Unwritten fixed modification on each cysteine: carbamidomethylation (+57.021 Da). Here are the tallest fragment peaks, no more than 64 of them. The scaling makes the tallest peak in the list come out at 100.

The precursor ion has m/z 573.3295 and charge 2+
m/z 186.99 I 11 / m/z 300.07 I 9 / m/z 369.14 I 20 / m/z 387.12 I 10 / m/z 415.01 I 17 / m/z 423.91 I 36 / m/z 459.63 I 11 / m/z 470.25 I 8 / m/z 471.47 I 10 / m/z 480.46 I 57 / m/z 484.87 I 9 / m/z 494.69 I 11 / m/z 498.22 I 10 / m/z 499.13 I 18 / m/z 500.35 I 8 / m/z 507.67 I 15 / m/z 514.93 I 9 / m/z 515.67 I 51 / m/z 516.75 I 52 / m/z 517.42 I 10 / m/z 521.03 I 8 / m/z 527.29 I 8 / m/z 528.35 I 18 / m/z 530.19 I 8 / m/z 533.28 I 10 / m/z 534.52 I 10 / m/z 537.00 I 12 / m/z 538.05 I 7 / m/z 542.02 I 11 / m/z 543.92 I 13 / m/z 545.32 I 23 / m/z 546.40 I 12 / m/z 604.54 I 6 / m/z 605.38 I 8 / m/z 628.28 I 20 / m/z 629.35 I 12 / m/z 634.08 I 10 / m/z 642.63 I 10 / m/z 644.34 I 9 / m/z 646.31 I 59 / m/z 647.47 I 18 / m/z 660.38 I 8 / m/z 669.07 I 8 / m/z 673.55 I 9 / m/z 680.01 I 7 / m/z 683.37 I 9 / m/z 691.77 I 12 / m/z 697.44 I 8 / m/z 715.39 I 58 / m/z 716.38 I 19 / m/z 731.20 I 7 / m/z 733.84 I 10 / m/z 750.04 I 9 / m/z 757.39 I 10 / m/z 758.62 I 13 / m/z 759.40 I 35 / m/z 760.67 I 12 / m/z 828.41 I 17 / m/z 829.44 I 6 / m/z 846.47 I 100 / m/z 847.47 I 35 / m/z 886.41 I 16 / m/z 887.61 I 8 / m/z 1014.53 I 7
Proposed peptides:
- DAISLTREKL [99%]
Formula: C49H88N14O17; Precursor mass error: -0.6 ppm; Matched intensity: 50%; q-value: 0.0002; Protein match: Uroporphyrinogen decarboxylase (hem12, Q9USJ5); Taxon: Schizosaccharomyces pombe; Observed mass: 1144.644 Da; Order not shown by the fragments: none
Marked peaks: {"186.99": "b2", "300.07": "b3", "369.14": "b4-H2O", "387.12": "b4", "423.91": "y7^2+", "480.46": "y8^2+", "515.67": "y9^2+", "527.29": "y4-H2O", "545.32": "y4", "628.28": "y5-H2O", "646.31": "y5", "647.47": "y5 13C", "757.39": "b7", "759.40": "y6", "828.41": "y7-H2O", "846.47": "y7", "847.47": "y7 13C", "886.41": "b8", "887.61": "b8 13C", "1014.53": "b9"}

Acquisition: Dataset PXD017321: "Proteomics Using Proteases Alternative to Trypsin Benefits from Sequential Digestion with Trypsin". Material from Schizosaccharomyces pombe OY26 was analysed. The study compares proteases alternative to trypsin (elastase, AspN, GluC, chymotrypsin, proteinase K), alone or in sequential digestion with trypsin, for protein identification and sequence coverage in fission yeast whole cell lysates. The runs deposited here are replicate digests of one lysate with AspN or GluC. Sample conditions: strain: oy26; material: whole cell lysate; extract: in-gel digest with AspN. Proteolytic enzyme: Asp-N. MS instrument: LTQ Orbitrap Elite | fragmentation: CID. Expect fragment mass errors of up to 0.5 m/z.